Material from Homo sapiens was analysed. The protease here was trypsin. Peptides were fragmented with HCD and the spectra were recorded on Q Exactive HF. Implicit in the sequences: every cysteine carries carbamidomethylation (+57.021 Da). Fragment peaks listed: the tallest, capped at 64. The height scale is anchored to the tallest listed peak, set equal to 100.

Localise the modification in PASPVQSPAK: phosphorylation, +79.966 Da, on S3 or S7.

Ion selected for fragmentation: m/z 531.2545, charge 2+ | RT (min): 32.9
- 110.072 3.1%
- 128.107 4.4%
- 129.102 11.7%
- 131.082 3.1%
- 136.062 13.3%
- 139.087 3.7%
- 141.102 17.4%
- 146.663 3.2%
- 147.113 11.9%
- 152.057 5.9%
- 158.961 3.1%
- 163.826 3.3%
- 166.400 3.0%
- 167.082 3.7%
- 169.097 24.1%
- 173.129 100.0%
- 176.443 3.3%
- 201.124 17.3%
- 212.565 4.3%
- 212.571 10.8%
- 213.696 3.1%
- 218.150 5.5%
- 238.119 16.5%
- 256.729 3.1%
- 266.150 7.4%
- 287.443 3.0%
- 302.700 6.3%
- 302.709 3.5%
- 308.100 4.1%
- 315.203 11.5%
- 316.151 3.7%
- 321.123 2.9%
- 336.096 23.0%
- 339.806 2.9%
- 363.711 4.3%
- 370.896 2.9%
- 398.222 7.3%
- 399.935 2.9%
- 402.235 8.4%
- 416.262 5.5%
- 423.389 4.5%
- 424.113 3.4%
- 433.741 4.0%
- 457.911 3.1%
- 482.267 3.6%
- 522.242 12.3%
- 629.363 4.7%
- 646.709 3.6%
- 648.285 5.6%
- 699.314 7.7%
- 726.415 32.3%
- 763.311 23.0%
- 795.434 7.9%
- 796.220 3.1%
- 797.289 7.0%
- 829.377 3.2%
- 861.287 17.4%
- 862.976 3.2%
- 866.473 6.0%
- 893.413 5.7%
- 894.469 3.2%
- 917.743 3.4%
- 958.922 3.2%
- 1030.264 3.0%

Evidence: b3 at 336.096, y4 at 402.235 and y7 at 726.415. Fits S3. Does not fit S7. The position is S3, as in PAS[+79.9663]PVQSPAK.

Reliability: 0.99
Annotated peaks:
y1-18 129.102
a2 141.102
y1 147.113
b2 169.097
y2-17 201.124
y2 218.150
b3-98 238.119
a3 308.100
y3 315.203
b3 336.096
y7^2+ 363.711
y8-98^2+ 398.222
y4 402.235
y9-98^2+ 433.741
precursor-98^2+ 482.267
y6 629.363
y7 726.415
y8-98 795.434
y9-98 866.473
y8 893.413